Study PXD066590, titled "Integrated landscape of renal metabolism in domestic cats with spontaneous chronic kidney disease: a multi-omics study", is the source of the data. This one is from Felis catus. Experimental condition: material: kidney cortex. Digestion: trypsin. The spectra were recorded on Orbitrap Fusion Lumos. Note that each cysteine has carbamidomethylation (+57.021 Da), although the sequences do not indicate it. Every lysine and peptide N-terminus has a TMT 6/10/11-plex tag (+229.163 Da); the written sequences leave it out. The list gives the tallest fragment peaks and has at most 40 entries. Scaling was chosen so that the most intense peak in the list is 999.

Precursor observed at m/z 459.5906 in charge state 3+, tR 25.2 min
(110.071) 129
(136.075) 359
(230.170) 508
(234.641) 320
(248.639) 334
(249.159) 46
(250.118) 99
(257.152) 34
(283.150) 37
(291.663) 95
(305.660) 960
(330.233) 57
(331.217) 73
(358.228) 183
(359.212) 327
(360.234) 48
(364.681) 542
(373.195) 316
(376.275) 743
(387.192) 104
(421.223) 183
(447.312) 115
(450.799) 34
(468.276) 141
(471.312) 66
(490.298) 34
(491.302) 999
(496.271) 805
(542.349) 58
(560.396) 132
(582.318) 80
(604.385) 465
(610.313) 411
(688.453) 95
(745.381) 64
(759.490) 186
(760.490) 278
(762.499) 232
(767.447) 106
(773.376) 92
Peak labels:
* 376.275 = y1 +K
* 491.302 = y2 +D
* 604.385 = y3 +I
* 767.447 = y4 +Y
* 359.212 = b1 +E
* 496.271 = b2 +H
* 248.639 = b2 2+
* 610.313 = b3 +N
* 305.660 = b3 2+
* 773.376 = b4 +Y
* 387.192 = b4 2+
* 331.217 = a1
* 468.276 = a2
* 582.318 = a3
* 745.381 = a4
* 110.071 = imm(H)
* 136.075 = imm(Y)
* 230.170 = tag ion
Leading candidate: EHNYIDK
Conf.: 0.99
Modified residues: only the fixed ones | Mass error: -0.1 ppm | Share of listed intensity explained: 68% | Organism: Felis catus | Observed mass: 1375.750 Da | Order not shown by the fragments: none